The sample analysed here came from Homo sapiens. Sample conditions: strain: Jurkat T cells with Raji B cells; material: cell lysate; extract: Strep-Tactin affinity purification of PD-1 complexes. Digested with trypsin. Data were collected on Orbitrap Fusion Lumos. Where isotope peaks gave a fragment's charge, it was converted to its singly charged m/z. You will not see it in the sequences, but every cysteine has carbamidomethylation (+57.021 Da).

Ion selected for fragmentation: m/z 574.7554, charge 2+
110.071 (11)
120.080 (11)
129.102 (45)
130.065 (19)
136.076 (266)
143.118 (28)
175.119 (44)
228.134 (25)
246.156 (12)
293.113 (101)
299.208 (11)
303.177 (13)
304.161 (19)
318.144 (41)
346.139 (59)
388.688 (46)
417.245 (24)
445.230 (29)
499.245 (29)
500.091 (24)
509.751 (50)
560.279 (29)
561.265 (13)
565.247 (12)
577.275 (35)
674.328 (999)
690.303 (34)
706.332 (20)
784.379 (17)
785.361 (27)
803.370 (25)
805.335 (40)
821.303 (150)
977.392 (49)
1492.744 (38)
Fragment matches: {"y1 +R": 175.12, "y2 +E": 304.16, "y3 +L": 417.25, "y4 +C": 577.28, "y5 +P": 674.33, "y6 +E": 803.37, "b3 +(pyro)-QAY": 346.14, "y6-18": 785.36, "a3": 318.14, "int(YE)": 293.11, "imm(Y)": 136.08}
Match: (pyro)-QAYEPCLER
Posterior probability: 0.99
Modifications: cyclisation to pyroglutamate on the N-terminus
Formula: C49H73N13O17S
Theoretical neutral mass: 1147.4968 Da
Mass error: -0.5 ppm
Explained intensity: 68%
Backbone bonds with an ion: 6 of 8
Protein's organism: Homo sapiens